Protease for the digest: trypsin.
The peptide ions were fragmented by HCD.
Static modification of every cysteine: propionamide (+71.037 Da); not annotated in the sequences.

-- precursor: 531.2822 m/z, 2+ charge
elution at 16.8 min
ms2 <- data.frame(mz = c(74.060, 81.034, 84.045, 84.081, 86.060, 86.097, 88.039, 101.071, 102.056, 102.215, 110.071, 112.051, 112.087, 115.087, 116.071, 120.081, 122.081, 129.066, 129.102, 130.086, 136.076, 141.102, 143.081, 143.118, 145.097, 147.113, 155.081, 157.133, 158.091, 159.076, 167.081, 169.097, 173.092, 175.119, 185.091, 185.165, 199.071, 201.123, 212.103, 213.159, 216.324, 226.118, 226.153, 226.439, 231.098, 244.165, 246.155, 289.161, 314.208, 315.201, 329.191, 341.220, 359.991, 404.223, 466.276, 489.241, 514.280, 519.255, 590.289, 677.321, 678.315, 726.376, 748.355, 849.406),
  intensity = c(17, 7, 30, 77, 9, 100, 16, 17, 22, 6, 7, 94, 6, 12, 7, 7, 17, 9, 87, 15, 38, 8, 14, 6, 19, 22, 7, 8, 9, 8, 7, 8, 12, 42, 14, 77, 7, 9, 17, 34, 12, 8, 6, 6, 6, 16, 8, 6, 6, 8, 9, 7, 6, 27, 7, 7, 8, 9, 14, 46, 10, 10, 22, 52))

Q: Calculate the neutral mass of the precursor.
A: Taking the proton mass 1.00728 off the m/z and then multiplying by 2 gives 1060.550 Da.

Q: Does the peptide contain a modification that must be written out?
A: No, none.

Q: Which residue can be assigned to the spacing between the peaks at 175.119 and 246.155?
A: Between the peaks lies a gap of 71.036, matching alanine (A), for which the residue mass is 71.037.

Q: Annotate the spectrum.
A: 175.12 y1, 246.16 y2, 404.22 y4, 519.26 y5, 590.29 y6, 677.32 y7, 748.36 y8, 849.41 y9, 213.16 b2, 314.21 b3, 158.09 y1-NH3, 329.19 y3-H2O, 185.17 a2, 74.06 imm(T), 86.10 imm(L/I), 88.04 imm(D), 112.09 imm(R-NH3)

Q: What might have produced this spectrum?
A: LVTASADGTAR
Probability correct: 99%
Lower-ranked matches: none close

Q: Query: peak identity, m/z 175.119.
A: What appears at m/z 175.119 is y1, namely the last residue (R), charge 1+.

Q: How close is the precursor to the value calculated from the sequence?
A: A theoretical m/z of 531.2829 puts the error at -1.4 ppm.

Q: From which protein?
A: Dynein assembly factor with WD repeat domains 1 (PANT1444_LOCUS16686, A0A7S0F400, Phaeocystis antarctica), residues 336 to 346.